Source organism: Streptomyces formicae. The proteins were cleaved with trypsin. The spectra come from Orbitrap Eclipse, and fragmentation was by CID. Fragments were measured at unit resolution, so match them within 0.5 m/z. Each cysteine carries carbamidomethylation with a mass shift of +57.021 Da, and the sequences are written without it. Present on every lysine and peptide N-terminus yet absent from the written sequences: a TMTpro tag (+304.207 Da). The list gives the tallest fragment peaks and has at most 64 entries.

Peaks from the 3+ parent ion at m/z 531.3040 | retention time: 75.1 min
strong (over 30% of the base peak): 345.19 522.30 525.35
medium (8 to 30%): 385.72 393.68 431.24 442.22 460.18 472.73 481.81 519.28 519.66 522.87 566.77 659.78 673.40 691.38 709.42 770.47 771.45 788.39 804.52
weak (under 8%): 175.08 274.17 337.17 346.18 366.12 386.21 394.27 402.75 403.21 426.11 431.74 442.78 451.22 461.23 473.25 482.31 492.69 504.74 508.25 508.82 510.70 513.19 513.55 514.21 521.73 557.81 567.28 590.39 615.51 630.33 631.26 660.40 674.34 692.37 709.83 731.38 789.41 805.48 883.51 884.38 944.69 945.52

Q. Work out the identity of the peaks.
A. 175.08 y(1) +R, 274.17 y(2) +V, 345.19 y(3) +A, 460.18 y(4) +D, 630.33 y(6) +VA, 731.38 y(7) +T, 788.39 y(8) +G, 451.22 y(9)^2 +L, 519.28 b(2) +VD, 590.39 b(3) +A, 691.38 b(4) +T, 804.52 b(5) +L, 431.24 b(6)^2 +G, 481.81 b(7)^2 +T, 566.77 b(9)^2 +VA, 659.78 b(11)^2 +DA, 709.42 b(12)^2 +V, 385.72 y(8)-H2O^2, 883.51 y(9)-H2O, 673.40 b(4)-H2O, 472.73 b(7)-H2O^2, 522.30 b(8)-H2O^2, 442.22 y(4)-H2O or y(9)-H2O^2, 525.35 precursor-H2O^3, 461.23 y(4) M+1, 631.26 y(6) M+1, 674.34 b(4)-H2O M+1, 692.37 b(4) M+1, 789.41 y(8) M+1, 805.48 b(5) M+1, 884.38 y(9)-H2O M+1

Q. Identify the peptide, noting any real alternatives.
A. VDATLGTVADAVR - 0.99

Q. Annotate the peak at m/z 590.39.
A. At m/z 590.39: b(3), corresponding to the first 3 residues (VDA), charge 1+.

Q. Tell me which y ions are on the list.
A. y1, y2, y3, y4, y6, y7, y8 and y9.

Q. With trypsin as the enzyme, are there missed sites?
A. Missed cleavages: none.

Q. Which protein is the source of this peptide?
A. Siroheme synthase (KY5_1339c, A0A291Q4C4), residues 376 to 388.